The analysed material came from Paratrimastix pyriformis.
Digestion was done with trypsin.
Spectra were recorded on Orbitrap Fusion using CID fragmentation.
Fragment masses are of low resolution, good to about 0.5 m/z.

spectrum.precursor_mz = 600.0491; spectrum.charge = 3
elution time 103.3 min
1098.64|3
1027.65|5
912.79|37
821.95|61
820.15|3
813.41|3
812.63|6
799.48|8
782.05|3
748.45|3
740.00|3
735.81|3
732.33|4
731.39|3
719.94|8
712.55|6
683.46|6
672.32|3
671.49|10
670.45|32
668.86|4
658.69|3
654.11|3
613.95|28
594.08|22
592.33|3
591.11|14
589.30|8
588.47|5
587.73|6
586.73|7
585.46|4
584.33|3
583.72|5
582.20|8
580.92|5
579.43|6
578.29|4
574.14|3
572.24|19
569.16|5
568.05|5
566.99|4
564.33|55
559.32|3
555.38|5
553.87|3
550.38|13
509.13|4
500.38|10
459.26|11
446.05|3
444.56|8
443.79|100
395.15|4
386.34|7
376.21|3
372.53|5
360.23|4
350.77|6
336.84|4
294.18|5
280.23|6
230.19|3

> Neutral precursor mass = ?
The value is 1797.125 Da, the product of (m/z − 1.00728) and 3.

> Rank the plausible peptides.
(+229.16)-K(+229.16)LADLQVLVGQR (99%)

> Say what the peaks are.
y3	360.23
y4	459.26
y5	572.24
y7	799.48
y8	912.79
y9	1027.65
y10	1098.64
b4²⁺	443.79
b5²⁺	500.38
b6²⁺	564.33
b7²⁺	613.95
b8²⁺	670.45
b11²⁺	812.63
prec-H2O³⁺	594.08

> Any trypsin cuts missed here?
Missed after K1; count 1.

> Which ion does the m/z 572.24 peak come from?
m/z 572.24 represents y5, namely the last 5 residues (LVGQR), charge 1+.

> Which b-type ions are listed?
b4, b5, b6, b7, b8 and b11.

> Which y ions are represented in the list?
y3, y4, y5, y7, y8, y9 and y10.